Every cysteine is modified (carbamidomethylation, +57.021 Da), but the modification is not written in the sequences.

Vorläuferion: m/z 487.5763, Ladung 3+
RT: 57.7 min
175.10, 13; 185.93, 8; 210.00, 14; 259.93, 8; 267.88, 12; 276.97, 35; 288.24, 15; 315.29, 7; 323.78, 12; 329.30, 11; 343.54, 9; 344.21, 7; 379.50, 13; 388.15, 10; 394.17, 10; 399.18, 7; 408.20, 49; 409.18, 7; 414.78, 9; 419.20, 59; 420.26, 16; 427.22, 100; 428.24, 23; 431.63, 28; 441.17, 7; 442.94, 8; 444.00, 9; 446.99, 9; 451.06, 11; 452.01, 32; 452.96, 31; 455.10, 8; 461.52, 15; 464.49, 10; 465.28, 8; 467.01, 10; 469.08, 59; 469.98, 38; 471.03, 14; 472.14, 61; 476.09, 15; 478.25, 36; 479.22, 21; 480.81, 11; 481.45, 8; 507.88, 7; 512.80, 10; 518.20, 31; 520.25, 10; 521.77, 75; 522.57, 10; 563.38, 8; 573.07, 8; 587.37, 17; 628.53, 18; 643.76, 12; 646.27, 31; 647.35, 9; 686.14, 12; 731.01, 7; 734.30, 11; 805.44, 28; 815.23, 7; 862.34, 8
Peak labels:
- 521.77: b9^2
- 472.14: b8^2
- 419.20: y3
- 408.20: b7^2
- 646.27: y5
- 518.20: y4
- 587.37: b10^2
- 420.26: y3+i
- 288.24: y2
- 175.10: y1
- 323.78: y5^2
- 643.76: b11^2
- 686.14: b6
- 388.15: y6^2
- 512.80: b9-H2O^2
- 343.54: b6^2
- 647.35: y5+i
- 444.00: b4
- 259.93: y4^2
- 573.07: b5
- 815.23: b7
- 399.18: b7-H2O^2
Leading candidate: DRN[+0.9840]GEIEQVMIR [90%]
Elemental formula: C59H101N19O22S | Calculated monoisotopic mass: 1459.7089 Da | Error: -1.3 ppm | Share of listed intensity explained: 39% | Protein match: Uncharacterized protein (A0A220K8I0) | Residues: 97-108 | Order taken from the database: D1-G4

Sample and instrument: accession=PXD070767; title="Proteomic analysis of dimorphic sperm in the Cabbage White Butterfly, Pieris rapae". This sample is of Pieris rapae rapae origin. Experimental condition: health: wild-caught adult male. The protease here was trypsin. Instrument: Orbitrap Fusion Lumos (fragmentation by CID). Fragment tolerance: 0.5 m/z.